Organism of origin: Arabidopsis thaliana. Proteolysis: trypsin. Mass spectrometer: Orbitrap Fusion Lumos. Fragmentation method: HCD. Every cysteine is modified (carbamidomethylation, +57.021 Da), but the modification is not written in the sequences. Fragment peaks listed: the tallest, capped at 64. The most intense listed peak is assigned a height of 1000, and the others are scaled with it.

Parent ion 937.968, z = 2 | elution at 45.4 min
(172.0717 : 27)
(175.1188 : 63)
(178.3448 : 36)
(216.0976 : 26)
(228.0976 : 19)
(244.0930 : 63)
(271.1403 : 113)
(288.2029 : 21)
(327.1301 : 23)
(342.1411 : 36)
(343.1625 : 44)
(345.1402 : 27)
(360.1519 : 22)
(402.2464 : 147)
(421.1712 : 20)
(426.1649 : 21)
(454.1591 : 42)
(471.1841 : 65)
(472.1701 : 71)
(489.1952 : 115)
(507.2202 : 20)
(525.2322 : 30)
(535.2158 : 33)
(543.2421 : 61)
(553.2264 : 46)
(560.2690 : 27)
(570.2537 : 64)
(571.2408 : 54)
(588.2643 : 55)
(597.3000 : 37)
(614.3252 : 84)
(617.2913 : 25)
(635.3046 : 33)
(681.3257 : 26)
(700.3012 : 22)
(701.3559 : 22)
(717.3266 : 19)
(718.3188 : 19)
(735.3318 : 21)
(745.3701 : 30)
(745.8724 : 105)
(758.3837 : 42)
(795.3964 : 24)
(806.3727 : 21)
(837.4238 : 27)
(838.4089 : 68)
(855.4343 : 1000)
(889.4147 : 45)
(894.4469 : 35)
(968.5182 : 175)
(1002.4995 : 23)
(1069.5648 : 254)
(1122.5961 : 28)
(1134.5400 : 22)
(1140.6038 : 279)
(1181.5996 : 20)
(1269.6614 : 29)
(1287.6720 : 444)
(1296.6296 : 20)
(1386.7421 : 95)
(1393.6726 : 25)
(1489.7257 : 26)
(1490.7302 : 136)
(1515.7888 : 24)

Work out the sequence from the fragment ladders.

Precursor: m/z 937.968; charge: 2+; neutral mass: 1873.921 Da.

y ions in order from the C-terminus, measured from water plus a proton (19.018):
y1 175.1188: +156.1010 = R
y2 288.2029: +113.0841 = L/I
y3 402.2464: +114.0435 = N
y5 614.3252: +212.0788 = a gap (could be D + P, in either order)
y6 701.3559: +87.0307 = S
y7 758.3837: +57.0278 = G
y8 855.4343: +97.0506 = P
y9 968.5182: +113.0839 = L/I
y10 1069.5648: +101.0466 = T
y11 1140.6038: +71.0390 = A
y12 1287.6720: +147.0682 = F
y13 1386.7421: +99.0701 = V
y14 1515.7888: +129.0467 = E
Step from the last y ion to MH+: 359.14 = a stretch of undetermined residues

b ions, from the N-terminus, starting at a proton (1.007):
b? 360.1519: +359.1446 = a stretch of undetermined residues
b? 489.1952: +129.0433 = E
b? 588.2643: +99.0691 = V
b? 735.3318: +147.0675 = F
b? 806.3727: +71.0409 = A

These steps get as far as (359.1446 Da)EVFATLPGS(212.0788 Da)NLR, leaving the gaps open. I and L are not distinguished.

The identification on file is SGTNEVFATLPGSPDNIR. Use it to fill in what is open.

359.1446 = SGTN (calculated 359.144)
212.0788 = PD (calculated 212.080)
Peptide mass: 1873.917 Da (calculated).

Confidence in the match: very strong
Fragment assignments: 855.4343 is y8, 1287.6720 is y12, 1140.6038 is y11, 1069.5648 is y10, 968.5182 is y9, 402.2464 is y3, 489.1952 is b5, 1386.7421 is y13, 614.3252 is y5, 472.1701 is b5-NH3, 838.4089 is y8-NH3, 471.1841 is b5-H2O, 570.2537 is b6-H2O, 175.1188 is y1, 244.0930 is int(NE), 588.2643 is b6, 571.2408 is b6-NH3, 889.4147 is b9-H2O, 343.1625 is int(NEV), 758.3837 is y7, 597.3000 is y5-NH3, 342.1411 is b4-H2O, 894.4469 is y17++, 1269.6614 is y12-H2O, 1122.5961 is y11-H2O, 837.4238 is y8-H2O, 560.2690 is a6, 345.1402 is int(TNE), 216.0976 is int(TN), 1515.7888 is y14, 1002.4995 is b10-H2O, 327.1301 is int(PDN), 701.3559 is y6, 360.1519 is b4, 735.3318 is b7, 288.2029 is y2, 806.3727 is b8, 717.3266 is b7-H2O, 228.0976 is b3-H2O